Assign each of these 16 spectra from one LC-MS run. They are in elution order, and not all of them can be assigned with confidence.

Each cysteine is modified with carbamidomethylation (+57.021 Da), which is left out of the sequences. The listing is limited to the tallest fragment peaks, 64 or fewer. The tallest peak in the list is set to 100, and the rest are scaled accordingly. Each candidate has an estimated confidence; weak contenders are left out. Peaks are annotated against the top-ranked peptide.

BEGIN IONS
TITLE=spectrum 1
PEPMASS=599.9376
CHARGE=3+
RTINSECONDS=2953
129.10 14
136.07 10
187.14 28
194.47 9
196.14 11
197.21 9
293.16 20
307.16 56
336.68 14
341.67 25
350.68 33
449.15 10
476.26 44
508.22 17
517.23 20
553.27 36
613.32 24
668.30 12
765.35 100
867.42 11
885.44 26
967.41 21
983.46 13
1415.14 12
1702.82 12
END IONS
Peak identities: 553.27 (y4) | 668.30 (y5) | 765.35 (y6) | 967.41 (y8) | 476.26 (b4) | 613.32 (b5) | 307.16 (b5^2) | 350.68 (b6^2) | 517.23 (b9^2) | 341.67 (b6-H2O^2) | 508.22 (b9-H2O^2) | 136.07 (immonium Y)
Ranking: {"RYVGHSMSDPDSQYR": 0.99}
Theoretical neutral mass: 1796.7900 Da
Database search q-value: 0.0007

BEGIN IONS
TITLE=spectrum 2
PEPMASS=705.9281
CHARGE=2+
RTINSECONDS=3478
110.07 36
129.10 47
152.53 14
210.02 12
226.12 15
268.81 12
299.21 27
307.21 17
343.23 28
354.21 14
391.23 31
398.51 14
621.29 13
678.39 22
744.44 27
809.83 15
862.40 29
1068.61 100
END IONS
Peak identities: 391.23 (y3) | 744.44 (y6) | 1068.61 (y9) | 343.23 (b3) | 129.10 (y1-H2O) | 354.21 (internal PQK) | 678.39 (internal PINPQK)
Ranking: {"KTIPINPQKPFK": 0.80}

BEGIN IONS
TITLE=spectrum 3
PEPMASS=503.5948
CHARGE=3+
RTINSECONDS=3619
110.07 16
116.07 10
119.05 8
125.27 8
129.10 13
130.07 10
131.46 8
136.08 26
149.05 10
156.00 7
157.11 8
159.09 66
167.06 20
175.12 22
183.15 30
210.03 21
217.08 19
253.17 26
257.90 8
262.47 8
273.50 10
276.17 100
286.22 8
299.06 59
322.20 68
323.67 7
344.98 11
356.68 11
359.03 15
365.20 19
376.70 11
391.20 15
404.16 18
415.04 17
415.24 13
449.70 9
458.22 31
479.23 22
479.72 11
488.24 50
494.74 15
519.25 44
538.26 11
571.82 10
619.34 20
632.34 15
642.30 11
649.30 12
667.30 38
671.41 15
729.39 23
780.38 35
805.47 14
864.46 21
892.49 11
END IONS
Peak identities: 175.12 (y1) | 276.17 (y2) | 391.20 (y3) | 519.25 (y4) | 632.34 (y5) | 729.39 (y6) | 365.20 (y6^2) | 538.26 (b5) | 667.30 (b6) | 780.38 (b7) | 157.11 (y1-H2O) | 356.68 (y6-NH3^2) | 649.30 (b6-H2O) | 458.22 (internal LQN[Deamidated]T) | 110.07 (immonium H)
Ranking: {"VAEHTEIPLQN[Deamidated]TR": 0.99}
Theoretical neutral mass: 1507.7631 Da
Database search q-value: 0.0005

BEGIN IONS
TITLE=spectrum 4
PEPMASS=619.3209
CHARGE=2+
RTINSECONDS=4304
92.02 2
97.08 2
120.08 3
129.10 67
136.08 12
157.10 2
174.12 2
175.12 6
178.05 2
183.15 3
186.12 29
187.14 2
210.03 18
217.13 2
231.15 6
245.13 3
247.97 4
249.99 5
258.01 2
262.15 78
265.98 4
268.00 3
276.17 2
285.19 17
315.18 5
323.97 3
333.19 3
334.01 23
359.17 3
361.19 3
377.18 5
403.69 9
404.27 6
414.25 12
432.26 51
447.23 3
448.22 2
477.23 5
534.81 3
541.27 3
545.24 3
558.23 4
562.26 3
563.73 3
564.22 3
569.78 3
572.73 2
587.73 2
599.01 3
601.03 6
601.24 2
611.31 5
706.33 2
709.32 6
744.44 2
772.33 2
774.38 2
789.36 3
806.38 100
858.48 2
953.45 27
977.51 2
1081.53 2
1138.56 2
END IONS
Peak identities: 175.12 (y1) | 262.15 (y2) | 377.18 (y3) | 448.22 (y4) | 562.26 (y5) | 709.32 (y6) | 806.38 (y7) | 403.69 (y7^2) | 953.45 (y8) | 477.23 (y8^2) | 1081.53 (y9) | 541.27 (y9^2) | 1138.56 (y10) | 569.78 (y10^2) | 157.10 (b2) | 285.19 (b3) | 432.26 (b4) | 245.13 (y2-NH3) | 359.17 (y3-H2O) | 545.24 (y5-NH3) | 414.25 (b4-H2O) | 129.10 (a2) | 404.27 (a4) | 186.12 (internal GK) | 276.17 (internal KF) | 333.19 (internal GKF) | 120.08 (immonium F)
Ranking: {"VGKFPFNAN[Deamidated]SR": 0.98}
Theoretical neutral mass: 1236.6251 Da
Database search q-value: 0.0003

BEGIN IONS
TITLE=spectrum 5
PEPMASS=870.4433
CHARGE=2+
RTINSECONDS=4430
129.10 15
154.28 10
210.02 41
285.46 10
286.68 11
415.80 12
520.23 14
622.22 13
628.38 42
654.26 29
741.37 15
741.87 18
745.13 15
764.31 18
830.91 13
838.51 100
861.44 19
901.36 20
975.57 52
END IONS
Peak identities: 628.38 (y6) | 838.51 (y8) | 975.57 (y9) | 741.37 (y13^2) | 520.23 (b4) | 764.31 (b6) | 901.36 (b7) | 741.87 (y13^2 M+1)
Ranking: {"KEFDEDHPLPVVASR isolated at M+1": 0.90}
Theoretical neutral mass: 1737.8686 Da
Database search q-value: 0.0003

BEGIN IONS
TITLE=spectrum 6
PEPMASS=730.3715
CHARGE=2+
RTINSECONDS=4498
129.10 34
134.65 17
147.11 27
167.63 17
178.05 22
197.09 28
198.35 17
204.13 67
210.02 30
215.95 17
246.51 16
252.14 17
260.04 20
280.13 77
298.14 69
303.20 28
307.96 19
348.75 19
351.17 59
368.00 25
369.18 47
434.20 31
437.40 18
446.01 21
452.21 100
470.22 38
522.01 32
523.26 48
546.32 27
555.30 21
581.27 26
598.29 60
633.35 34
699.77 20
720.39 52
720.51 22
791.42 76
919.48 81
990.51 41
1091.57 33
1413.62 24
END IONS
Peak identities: 147.11 (y1) | 204.13 (y2) | 303.20 (y3) | 546.32 (y6) | 633.35 (y7) | 720.39 (y8) | 791.42 (y9) | 919.48 (y11) | 990.51 (y12) | 1091.57 (y13) | 197.09 (b2) | 298.14 (b3) | 369.18 (b4) | 470.22 (b5) | 598.29 (b7) | 129.10 (y1-H2O) | 280.13 (b3-H2O) | 351.17 (b4-H2O) | 452.21 (b5-H2O) | 523.26 (b6-H2O)
Ranking: {"VN[Ammonia-loss]TATAGAASSGSVVGK": 0.75}

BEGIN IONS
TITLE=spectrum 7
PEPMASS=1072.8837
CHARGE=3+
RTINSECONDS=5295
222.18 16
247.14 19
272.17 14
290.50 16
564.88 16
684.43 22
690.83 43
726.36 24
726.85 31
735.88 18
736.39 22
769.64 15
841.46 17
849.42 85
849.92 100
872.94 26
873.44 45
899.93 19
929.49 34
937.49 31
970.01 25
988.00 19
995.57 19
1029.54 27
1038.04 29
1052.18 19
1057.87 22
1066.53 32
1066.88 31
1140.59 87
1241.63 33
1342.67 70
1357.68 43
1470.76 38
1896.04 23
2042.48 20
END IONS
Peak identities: 272.17 (y2) | 841.46 (y7) | 1140.59 (y10) | 1241.63 (y11) | 1342.67 (y12) | 1470.76 (y13) | 735.88 (y13^2) | 929.49 (y16^2) | 684.43 (b6) | 995.57 (b9) | 1357.68 (b12) | 872.94 (b15^2) | 1038.04 (b18^2) | 1029.54 (b18-NH3^2) | 1066.53 (p-NH3^3) | 873.44 (b15^2 M+1)
Ranking: {"LSILTRPVDCSDCKVKTTPSDVAVYHPR isolated at M+2": 0.90}
Theoretical neutral mass: 3213.6275 Da
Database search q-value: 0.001
Protein's organism: Trypanosoma cruzi

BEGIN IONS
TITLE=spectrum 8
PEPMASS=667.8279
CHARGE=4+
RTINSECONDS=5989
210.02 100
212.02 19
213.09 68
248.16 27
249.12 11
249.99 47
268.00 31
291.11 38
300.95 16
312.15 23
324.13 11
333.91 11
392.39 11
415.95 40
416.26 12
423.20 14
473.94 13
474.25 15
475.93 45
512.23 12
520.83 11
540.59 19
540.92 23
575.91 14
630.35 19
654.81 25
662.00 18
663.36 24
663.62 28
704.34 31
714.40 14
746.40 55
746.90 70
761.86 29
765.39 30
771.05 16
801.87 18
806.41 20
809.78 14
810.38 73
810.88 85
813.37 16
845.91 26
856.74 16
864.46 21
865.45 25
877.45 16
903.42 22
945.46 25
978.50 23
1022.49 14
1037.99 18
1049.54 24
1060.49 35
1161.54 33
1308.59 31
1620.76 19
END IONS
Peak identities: 248.16 (y2) | 474.25 (y4) | 630.35 (y5) | 945.46 (y8) | 1060.49 (y9) | 1161.54 (y10) | 1308.59 (y11) | 654.81 (y11^2) | 704.34 (y12^2) | 761.86 (y13^2) | 810.38 (y14^2) | 540.59 (y14^3) | 765.39 (b8) | 864.46 (b9) | 978.50 (b10) | 1049.54 (b11) | 801.87 (y14-NH3^2) | 312.15 (internal PDV) | 324.13 (internal AN[Deamidated]H) | 423.20 (internal AN[Deamidated]HV) | 540.92 (y14^3 M+1) | 810.88 (y14^2 M+1)
Ranking: {"TAAN[Deamidated]HVGLVNAPDVFTDEADRPETK": 0.70, "TAANHVGLVN[Deamidated]APDVFTDEADRPETK": 0.15}
The site of the modification is ambiguous.

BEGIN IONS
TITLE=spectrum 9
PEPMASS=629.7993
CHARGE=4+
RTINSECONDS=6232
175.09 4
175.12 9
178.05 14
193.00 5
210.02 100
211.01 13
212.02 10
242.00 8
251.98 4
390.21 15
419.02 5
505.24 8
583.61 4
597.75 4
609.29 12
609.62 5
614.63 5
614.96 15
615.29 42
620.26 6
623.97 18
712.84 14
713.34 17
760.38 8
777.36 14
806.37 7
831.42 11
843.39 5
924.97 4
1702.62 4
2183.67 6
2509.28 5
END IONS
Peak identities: 175.12 (y1) | 390.21 (y4) | 505.24 (y5) | 620.26 (y6) | 806.37 (y8) | 712.84 (y13^2) | 777.36 (y14^2) | 609.62 (y17^3) | 760.38 (b8) | 831.42 (b9) | 713.34 (y13^2 M+1)
Ranking: {"TGSKLSDAAMEFTRVDSVDDTGGR isolated at M+1": 0.90}
Theoretical neutral mass: 2514.1656 Da
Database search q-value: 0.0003

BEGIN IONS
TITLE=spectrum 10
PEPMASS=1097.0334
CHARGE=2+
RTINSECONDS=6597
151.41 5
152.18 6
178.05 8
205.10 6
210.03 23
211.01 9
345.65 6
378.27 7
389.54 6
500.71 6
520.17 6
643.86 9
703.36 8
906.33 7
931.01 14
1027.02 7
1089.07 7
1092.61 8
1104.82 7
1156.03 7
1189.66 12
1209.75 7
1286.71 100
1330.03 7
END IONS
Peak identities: 1092.61 (y10) | 1189.66 (y11) | 1286.71 (y12) | 643.86 (y12^2) | 520.17 (b4)
Ranking: {"CEETGESLPPPPPVSELTPR isolated at M+1": 0.60}

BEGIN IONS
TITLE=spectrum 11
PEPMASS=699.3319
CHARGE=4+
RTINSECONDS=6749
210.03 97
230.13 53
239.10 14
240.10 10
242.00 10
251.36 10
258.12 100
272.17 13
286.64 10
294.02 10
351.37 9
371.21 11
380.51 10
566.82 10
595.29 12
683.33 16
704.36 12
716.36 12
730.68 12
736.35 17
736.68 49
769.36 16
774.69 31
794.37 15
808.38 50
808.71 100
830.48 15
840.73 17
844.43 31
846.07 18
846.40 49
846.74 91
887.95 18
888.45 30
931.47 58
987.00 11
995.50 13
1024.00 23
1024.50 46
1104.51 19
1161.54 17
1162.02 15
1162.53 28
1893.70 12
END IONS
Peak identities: 595.29 (y10^2) | 716.36 (y12^2) | 844.43 (y15^2) | 887.95 (y16^2) | 931.47 (y17^2) | 995.50 (y18^2) | 1024.00 (y19^2) | 736.35 (y20^3) | 1161.54 (y21^2) | 774.69 (y21^3) | 808.38 (y22^3) | 846.07 (y23^3) | 258.12 (b2) | 371.21 (b3) | 794.37 (b15-NH3^2) | 230.13 (a2) | 736.68 (y20^3 M+1) | 808.71 (y22^3 M+1) | 846.40 (y23^3 M+1) | 846.74 (y23^3 M+2) | 888.45 (y16^2 M+1) | 1024.50 (y19^2 M+1)
Ranking: {"AWITDCGQSSGAKLEEAQRALCGER isolated at M+1": 0.90}
Theoretical neutral mass: 2792.2970 Da
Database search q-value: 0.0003

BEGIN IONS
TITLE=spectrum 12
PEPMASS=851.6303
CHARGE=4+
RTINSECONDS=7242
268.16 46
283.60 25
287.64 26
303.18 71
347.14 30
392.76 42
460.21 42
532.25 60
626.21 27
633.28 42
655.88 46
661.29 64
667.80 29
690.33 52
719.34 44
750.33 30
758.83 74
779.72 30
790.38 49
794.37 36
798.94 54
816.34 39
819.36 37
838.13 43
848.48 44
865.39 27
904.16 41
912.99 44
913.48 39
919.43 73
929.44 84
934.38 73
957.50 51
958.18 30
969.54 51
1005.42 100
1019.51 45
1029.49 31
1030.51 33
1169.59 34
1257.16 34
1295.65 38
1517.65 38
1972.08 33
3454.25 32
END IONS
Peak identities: 303.18 (y2) | 532.25 (y5) | 661.29 (y6) | 819.36 (y8) | 934.38 (y9) | 1005.42 (y10) | 758.83 (y15^2) | 794.37 (y16^2) | 719.34 (b6) | 790.38 (b7) | 919.43 (b8) | 460.21 (b8^2) | 633.28 (b11^2) | 750.33 (y15-NH3^2) | 347.14 (internal MSQ)
Ranking: {"RYEQAAAEMSQLMMSSAPANTQADSAEGGDQR isolated at M+2": 0.90}
Theoretical neutral mass: 3400.4718 Da
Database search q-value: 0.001
Protein's organism: Trypanosoma cruzi

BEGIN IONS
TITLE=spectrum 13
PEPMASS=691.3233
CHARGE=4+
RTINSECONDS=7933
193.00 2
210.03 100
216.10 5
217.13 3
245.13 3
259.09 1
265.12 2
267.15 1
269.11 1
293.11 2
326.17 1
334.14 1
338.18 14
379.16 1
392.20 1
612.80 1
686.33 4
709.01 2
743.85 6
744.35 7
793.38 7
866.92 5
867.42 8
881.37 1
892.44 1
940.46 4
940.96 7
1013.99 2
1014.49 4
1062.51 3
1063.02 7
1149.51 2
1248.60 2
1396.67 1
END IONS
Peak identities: 338.18 (y2) | 612.80 (y10^2) | 686.33 (y11^2) | 743.85 (y12^2) | 793.38 (y13^2) | 866.92 (y14^2) | 940.46 (y15^2) | 1013.99 (y16^2) | 1062.51 (y17^2) | 216.10 (b2) | 379.16 (b3) | 881.37 (b7) | 392.20 (internal PFF) | 744.35 (y12^2 M+1) | 867.42 (y14^2 M+1) | 940.96 (y15^2 M+1) | 1014.49 (y16^2 M+1) | 1063.02 (y17^2 M+1)
Ranking: {"TNYEEPFFFVDFEESKAARDYR isolated at M+2": 0.99}
Theoretical neutral mass: 2759.2504 Da
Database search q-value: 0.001

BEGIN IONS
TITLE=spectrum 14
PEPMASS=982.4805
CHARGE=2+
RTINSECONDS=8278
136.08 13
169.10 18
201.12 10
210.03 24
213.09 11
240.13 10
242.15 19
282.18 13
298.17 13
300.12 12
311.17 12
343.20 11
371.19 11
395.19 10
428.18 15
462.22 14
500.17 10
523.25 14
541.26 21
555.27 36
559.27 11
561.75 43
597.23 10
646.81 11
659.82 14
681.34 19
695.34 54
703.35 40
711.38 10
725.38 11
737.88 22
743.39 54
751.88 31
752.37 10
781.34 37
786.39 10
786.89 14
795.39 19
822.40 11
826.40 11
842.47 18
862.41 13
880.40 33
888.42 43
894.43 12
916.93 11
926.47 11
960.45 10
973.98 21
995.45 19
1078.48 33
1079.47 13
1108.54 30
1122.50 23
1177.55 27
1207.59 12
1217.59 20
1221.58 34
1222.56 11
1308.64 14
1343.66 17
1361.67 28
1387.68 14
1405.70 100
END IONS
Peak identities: 462.22 (y5) | 743.39 (y8) | 842.47 (y9) | 995.45 (y10) | 1108.54 (y11) | 1207.59 (y12) | 1308.64 (y13) | 1405.70 (y14) | 242.15 (b3) | 559.27 (b6) | 1122.50 (b11) | 1221.58 (b12) | 725.38 (y8-H2O) | 1387.68 (y14-H2O) | 311.17 (b4-H2O) | 541.26 (b6-H2O) | 973.98 (p-NH3^2) | 282.18 (internal PAI) | 298.17 (internal PTV) | 343.20 (internal AISA)
Ranking: {"AGLSTEPTVLDVPAISADGI and a calcium ion in place of two protons (+37.947 Da), position not fixed by the fragments": 0.40}

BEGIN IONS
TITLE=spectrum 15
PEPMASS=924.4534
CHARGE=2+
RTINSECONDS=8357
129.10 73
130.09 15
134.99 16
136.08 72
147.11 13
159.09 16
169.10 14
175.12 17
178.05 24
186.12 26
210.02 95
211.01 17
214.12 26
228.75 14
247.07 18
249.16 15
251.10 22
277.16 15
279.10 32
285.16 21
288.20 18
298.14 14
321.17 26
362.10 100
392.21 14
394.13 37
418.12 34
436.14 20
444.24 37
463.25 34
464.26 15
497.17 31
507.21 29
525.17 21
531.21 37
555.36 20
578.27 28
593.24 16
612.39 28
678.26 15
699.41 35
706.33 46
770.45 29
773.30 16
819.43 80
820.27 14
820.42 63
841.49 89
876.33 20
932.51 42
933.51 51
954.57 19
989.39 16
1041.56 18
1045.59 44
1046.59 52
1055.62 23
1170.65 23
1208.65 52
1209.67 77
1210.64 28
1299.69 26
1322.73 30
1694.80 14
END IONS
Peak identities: 147.11 (y1) | 321.17 (y3) | 392.21 (y4) | 463.25 (y5) | 578.27 (y6) | 706.33 (y7) | 819.43 (y8) | 932.51 (y9) | 1045.59 (y10) | 1208.65 (y11) | 247.07 (b2) | 362.10 (b3) | 525.17 (b4) | 129.10 (y1-H2O) | 130.09 (y1-NH3) | 497.17 (a4) | 394.13 (internal DDY) | 507.21 (internal DDYL) | 136.08 (immonium Y) | 933.51 (y9 M+1) | 1046.59 (y10 M+1)
Ranking: {"MDDYLYLIIQDAASSK isolated at M+2": 0.99}
Theoretical neutral mass: 1844.8866 Da
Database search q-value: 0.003

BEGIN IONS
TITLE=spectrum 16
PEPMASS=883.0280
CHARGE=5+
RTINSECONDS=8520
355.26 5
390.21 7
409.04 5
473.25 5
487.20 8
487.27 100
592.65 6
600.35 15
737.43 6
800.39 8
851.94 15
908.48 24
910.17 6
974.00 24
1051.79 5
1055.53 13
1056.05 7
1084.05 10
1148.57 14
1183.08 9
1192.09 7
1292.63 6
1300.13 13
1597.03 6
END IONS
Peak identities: 390.21 (y3) | 487.27 (y4) | 600.35 (y5) | 1292.63 (y11) | 800.39 (b7) | 851.94 (b15^2) | 908.48 (b16^2) | 974.00 (b17^2) | 1055.53 (b18^2) | 1084.05 (b19^2) | 1148.57 (b20^2) | 1192.09 (b21^2) | 1183.08 (b21-H2O^2) | 1300.13 (b23-H2O^2)
Ranking: {"TAIRDENPVVVLEHELMYGESFSVSDEAMGEDFLIPWGK isolated at M+1": 0.90}
Theoretical neutral mass: 4409.0872 Da
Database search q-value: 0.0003

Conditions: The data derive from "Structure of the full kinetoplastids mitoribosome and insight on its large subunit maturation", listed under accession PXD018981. Species listed for the study: Leishmania tarentolae and Trypanosoma cruzi cruzi. Protease: trypsin. Instrument of acquisition: Q Exactive.